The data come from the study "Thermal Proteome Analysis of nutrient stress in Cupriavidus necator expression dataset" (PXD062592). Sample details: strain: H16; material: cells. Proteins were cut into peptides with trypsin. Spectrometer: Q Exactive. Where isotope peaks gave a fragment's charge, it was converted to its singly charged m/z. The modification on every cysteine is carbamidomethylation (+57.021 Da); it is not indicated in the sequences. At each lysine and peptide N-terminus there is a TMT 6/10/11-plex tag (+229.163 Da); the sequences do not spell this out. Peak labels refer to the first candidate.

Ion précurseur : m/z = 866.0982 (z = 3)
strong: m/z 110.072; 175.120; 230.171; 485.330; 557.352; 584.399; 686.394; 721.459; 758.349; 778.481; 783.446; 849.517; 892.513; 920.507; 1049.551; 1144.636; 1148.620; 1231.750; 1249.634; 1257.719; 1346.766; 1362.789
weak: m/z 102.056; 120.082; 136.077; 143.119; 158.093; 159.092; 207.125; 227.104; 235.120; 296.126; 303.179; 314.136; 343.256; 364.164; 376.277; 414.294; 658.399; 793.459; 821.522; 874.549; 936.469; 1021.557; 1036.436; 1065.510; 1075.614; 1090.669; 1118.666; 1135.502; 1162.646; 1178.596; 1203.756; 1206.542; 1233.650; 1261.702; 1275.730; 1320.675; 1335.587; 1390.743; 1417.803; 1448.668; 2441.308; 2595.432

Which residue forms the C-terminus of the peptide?
Arginine, R.

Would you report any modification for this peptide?
None to report.

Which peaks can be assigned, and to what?
175.120 y1
303.179 y2
758.349 y5
1036.436 y7
1135.502 y8
1206.542 y9
1335.587 y10
1448.668 y11
343.256 b1
557.352 b3
686.394 b4
783.446 b5
920.507 b6
1049.551 b7
1148.620 b8
1261.702 b9
1390.743 b10
158.093 y1-NH3
658.399 a4
892.513 a6
1021.557 a7
207.125 internal PH-CO
227.104 internal EP
235.120 internal PH
364.164 internal EPH
102.056 E immonium
110.072 H immonium
136.077 Y immonium
230.171 tag ion

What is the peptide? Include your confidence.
{"IVDEPHEVLEAVYDYYEQR": "almost certain"}

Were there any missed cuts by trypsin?
No.

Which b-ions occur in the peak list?
b1, b3, b4, b5, b6, b7, b8, b9 and b10.